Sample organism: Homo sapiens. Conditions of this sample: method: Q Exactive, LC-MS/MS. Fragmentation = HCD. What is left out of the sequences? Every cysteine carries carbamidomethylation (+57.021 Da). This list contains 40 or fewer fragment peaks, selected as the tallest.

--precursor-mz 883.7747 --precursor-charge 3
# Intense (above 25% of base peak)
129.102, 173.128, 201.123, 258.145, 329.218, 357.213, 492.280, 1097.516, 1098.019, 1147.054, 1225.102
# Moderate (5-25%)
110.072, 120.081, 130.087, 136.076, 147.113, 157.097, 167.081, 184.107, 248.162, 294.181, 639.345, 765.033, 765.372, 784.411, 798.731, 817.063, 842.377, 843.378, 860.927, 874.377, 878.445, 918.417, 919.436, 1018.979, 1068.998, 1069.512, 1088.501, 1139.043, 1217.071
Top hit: SIGVVGTAEDNRSHSAHFFEFLTK
Reliability: 0.90
Mods: none
Chemical formula: C118H177N33O37
Calculated mass: 2648.2983 Da
Precursor mass error: +1.5 ppm
Bonds covered: 8 of 23
Neutral mass: 2648.302 Da
Residues the ladder does not order: S1-I2, T7-D10, N11-L22
Fragment ions: 110.072 imm(H), 120.081 imm(F), 129.102 y1-H2O, 130.087 y1-NH3, 147.113 y1, 157.097 int(GV), 173.128 a2, 201.123 b2, 248.162 y2, 258.145 b3, 329.218 a4, 357.213 b4, 817.063 y22(3+), 860.927 y14(2+), 1068.998 y18(2+), 1088.501 y19-H2O(2+), 1097.516 y19(2+), 1098.019 y19(2+) iso1, 1147.054 y20(2+), 1225.102 y22(2+)